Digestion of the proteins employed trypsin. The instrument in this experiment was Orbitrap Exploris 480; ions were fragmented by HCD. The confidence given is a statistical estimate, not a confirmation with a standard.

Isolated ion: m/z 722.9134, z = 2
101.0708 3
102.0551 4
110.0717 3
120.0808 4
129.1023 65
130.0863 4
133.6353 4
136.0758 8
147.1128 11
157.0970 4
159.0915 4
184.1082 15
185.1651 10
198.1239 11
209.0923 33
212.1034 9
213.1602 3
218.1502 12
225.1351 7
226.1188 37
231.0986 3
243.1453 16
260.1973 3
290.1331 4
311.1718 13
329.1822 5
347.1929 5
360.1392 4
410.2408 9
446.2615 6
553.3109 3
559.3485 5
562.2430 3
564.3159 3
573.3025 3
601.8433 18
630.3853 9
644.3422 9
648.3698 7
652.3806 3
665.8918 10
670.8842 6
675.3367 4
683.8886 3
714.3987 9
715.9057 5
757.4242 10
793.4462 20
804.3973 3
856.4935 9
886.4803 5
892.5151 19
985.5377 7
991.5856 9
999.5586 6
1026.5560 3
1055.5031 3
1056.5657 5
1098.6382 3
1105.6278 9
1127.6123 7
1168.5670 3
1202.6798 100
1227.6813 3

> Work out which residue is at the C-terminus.
That is lysine (K).

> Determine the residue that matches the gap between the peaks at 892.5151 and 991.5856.
Spacing 99.0705 -> valine (V), residue mass 99.0684.

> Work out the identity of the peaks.
147.1128 -> y1 +K; 218.1502 -> y2 +A; 347.1929 -> y3 +E; 446.2615 -> y4 +V; 559.3485 -> y5 +L; 630.3853 -> y6 +A; 793.4462 -> y7 +Y; 892.5151 -> y8 +V; 991.5856 -> y9 +V; 1105.6278 -> y10 +N; 1202.6798 -> y11 +P; 601.8433 -> y11^2; 665.8918 -> y12^2 +K; 243.1453 -> b2 +NK; 553.3109 -> b5 +PNV; 652.3806 -> b6 +V; 886.4803 -> b8 +YA; 999.5586 -> b9 +L; 1098.6382 -> b10 +V; 1227.6813 -> b11 +E; 129.1023 -> y1-H2O; 130.0863 -> y1-NH3; 329.1822 -> y3-H2O; 225.1351 -> b2-H2O; 226.1188 -> b2-NH3; 714.3987 -> precursor-NH3^2; 184.1082 -> internal-PN-CO; 185.1651 -> internal-LV-CO; 212.1034 -> internal-PN; 213.1602 -> internal-LV; 311.1718 -> internal-PNV; 410.2408 -> internal-PNVV; 573.3025 -> internal-PNVVY; 644.3422 -> internal-PNVVYA; 102.0551 -> imm. E; 136.0758 -> imm. Y

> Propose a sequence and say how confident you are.
NKPNVVYALVEAK - 0.99

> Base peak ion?
You are looking at y11 at m/z 1202.6798, which corresponds to the last 11 residues (PNVVYALVEAK), charge 1+.

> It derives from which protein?
Sortilin N-terminal domain-containing protein (Celly_2529, F0RIK2, Cellulophaga lytica), residues 262 to 274.